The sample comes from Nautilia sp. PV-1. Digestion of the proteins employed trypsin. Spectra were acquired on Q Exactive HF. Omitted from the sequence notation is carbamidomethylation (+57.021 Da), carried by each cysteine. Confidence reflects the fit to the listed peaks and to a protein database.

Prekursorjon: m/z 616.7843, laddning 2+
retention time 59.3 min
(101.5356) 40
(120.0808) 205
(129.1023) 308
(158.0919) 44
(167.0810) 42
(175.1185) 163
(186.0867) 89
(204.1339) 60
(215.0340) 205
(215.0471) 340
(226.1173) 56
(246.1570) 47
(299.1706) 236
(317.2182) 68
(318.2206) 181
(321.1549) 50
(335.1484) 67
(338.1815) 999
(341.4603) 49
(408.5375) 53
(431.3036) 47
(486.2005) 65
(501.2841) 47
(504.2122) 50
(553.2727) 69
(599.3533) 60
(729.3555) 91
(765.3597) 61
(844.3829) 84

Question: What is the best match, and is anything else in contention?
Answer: EMKDIYDYR (prob. 99%)

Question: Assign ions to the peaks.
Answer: y2 338.18, y1 175.12, y5 729.36, y6 844.38, b4-H2O 486.20, y2-NH3 321.15, b4 504.21, y1-NH3 158.09

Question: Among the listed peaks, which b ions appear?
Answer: b4.